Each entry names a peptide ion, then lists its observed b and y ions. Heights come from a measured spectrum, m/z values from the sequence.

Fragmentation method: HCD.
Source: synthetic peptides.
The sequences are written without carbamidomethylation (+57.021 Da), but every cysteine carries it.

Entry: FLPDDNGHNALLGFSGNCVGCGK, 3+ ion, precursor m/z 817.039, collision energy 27
147.11 2 y1
204.13 7 y2
261.16 27 b2
364.16 6 y3
421.19 25 y4
469.69 6 y9++
520.25 8 y5
541.24 5 b10++
543.23 4 y10++
571.74 5 y11++
597.78 7 b11++
628.28 4 y12++
654.32 2 b12++
680.29 7 y6
682.83 3 b13++
756.37 8 b14++
794.33 8 y7
851.35 30 y8
931.43 3 y18++
938.38 36 y9
988.94 4 y19++
1046.45 2 y20++
1081.47 5 b10
1085.45 12 y10
1094.98 100 y21++
1142.47 39 y11
1194.55 5 b11
1255.56 15 y12
1307.64 6 b12
1364.66 4 b13
1368.64 3 y13
1439.68 2 y14
1511.73 2 b14

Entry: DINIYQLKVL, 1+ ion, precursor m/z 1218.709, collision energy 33
229.12 13 b2
231.17 1 y2
343.16 100 b3
359.27 10 y3
456.25 67 b4
472.35 5 y4
600.41 4 y5
619.31 20 b5
747.37 16 b6
763.47 4 y6
860.45 14 b7
876.56 1 y7
988.55 1 b8
990.60 1 y8
1087.61 17 b9
1103.68 1 y9

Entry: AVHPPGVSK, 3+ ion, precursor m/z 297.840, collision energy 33
147.11 31 y1
154.59 2 b3++
171.11 5 b2
234.14 68 y2
244.15 4 y5++
251.64 1 b5++
292.67 8 y6++
308.17 38 b3
333.21 10 y3
361.20 6 y7++
390.23 26 y4
405.22 5 b4
487.29 73 y5
559.30 6 b6
584.34 100 y6

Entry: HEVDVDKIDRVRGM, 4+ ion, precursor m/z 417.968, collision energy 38
150.06 9 y1
207.08 4 y2
267.11 91 b2
309.68 37 y5++
363.18 4 y3
366.18 39 b3
367.19 13 y6++
396.89 2 y10+++
423.73 61 y7++
462.25 13 y4
468.25 2 y12+++
481.20 100 b4
487.78 83 y8++
545.30 81 y9++
580.27 7 b5
594.83 11 y10++
618.35 5 y5
652.34 17 y11++
695.30 4 b6

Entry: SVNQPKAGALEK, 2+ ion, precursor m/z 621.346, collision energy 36
147.11 29 y1
187.11 26 b2
276.16 13 y2
301.15 23 b3
389.24 6 y3
407.25 11 y8++
429.21 8 b4
460.28 2 y4
517.30 12 y5
528.30 9 y10++
577.83 1 y11++
588.34 26 y6
716.43 9 y7
725.39 4 b7
782.42 2 b8
813.48 100 y8
853.45 14 b9
941.54 2 y9
966.54 5 b10
1055.58 15 y10

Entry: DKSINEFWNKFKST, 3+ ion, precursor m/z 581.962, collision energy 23
120.07 7 y1
207.10 11 y2
244.13 17 b2
331.16 4 b3
335.19 3 y3
344.17 2 b6++
362.70 4 y6++
444.25 3 b4
455.74 5 y7++
482.26 5 y4
510.74 2 b8++
529.28 14 y8++
558.29 1 b5
567.76 1 b9++
593.80 2 y9++
610.36 4 y5
631.81 1 b10++
650.82 13 y10++
687.33 9 b6
705.35 3 b11++
707.36 12 y11++
724.40 9 y6
750.88 100 y12++
769.39 24 b12++
812.91 6 b13++
834.40 7 b7
910.48 5 y7
1020.48 2 b8

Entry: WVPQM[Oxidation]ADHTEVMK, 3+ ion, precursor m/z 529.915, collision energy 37
147.11 100 y1
278.15 81 y2
286.15 26 b2
377.22 30 y3
506.26 15 y4
603.27 12 y10++
607.31 25 y5
651.79 52 y11++
744.37 39 y6
859.40 19 y7
930.43 34 y8
1077.47 28 y9

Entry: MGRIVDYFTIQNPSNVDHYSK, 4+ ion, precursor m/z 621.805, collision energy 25
147.11 9 y1
173.09 4 b3++
234.14 8 y2
336.68 6 b6++
397.21 7 y3
418.21 11 b7++
430.20 4 y11+++
431.71 5 y7++
458.25 3 b4
467.90 11 y12+++
475.22 3 y8++
491.74 11 b8++
501.58 8 y13+++
523.75 44 y9++
534.27 13 y4
542.27 23 b9++
550.60 10 y14+++
557.32 5 b5
580.77 36 y10++
644.80 63 y11++
649.29 11 y5
662.84 5 b11++
672.35 31 b6
701.34 52 y12++
719.86 4 b12++
748.36 8 y6
751.87 100 y13++
768.39 7 b13++
785.06 6 y20+++
811.90 3 b14++
825.40 24 y14++
835.41 60 b7
862.41 12 y7
949.44 4 y8
982.48 25 b8
1046.49 26 y9
1083.53 15 b9
1160.53 10 y10

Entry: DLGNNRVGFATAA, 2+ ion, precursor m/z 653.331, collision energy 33
161.09 100 y2
229.12 64 b2
262.14 30 y3
286.14 15 b3
333.18 5 y4
400.18 8 b4
413.71 8 b8++
480.25 2 y5
487.25 20 b9++
522.76 12 b10++
537.27 3 y6
573.29 8 b11++
636.34 2 y7
670.33 48 b6
769.40 31 b7
792.44 9 y8
826.42 44 b8
906.48 12 y9
973.48 49 b9
1020.52 10 y10
1044.52 65 b10
1077.54 50 y11
1145.57 24 b11

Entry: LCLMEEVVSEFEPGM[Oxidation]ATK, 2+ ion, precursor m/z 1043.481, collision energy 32
147.11 3 y1
248.16 3 y2
274.12 55 b2
319.20 8 y3
387.21 33 b3
466.23 3 y4
518.25 5 b4
620.31 100 y6
647.29 5 b5
749.35 10 y7
776.33 8 b6
875.40 11 b7
896.42 19 y8
1025.46 17 y9
1112.49 46 y10
1211.56 26 y11
1310.63 9 y12
1439.67 13 y13
1568.71 8 y14

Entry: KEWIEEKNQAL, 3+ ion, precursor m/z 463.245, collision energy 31
132.10 100 y1
203.14 9 y2
258.14 32 b2
444.22 44 b3
557.31 59 b4
593.30 18 b9++
686.35 20 b5
702.38 10 y6
815.39 25 b6
943.49 21 b7

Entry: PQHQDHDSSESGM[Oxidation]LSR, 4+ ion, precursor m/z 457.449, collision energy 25
175.12 6 y1
188.12 4 y3++
226.12 7 b2
261.64 17 y4++
262.15 42 y2
290.15 10 y5++
303.64 1 b5++
315.80 2 b8+++
333.67 8 y6++
344.81 1 b9+++
363.18 2 b3
372.16 2 b6++
375.24 91 y3
387.82 5 b10+++
407.84 1 y11+++
416.83 4 b11+++
429.68 6 b7++
435.84 4 b12+++
441.70 100 y8++
473.19 8 b8++
484.85 5 b13+++
491.24 1 b4
516.71 15 b9++
522.27 19 y4
534.56 2 y14+++
579.29 15 y5
581.23 36 b10++
606.26 3 b5
624.75 13 b11++
653.26 64 b12++
666.32 8 y6
726.78 14 b13++
743.32 1 b6
858.35 1 b7
945.38 1 b8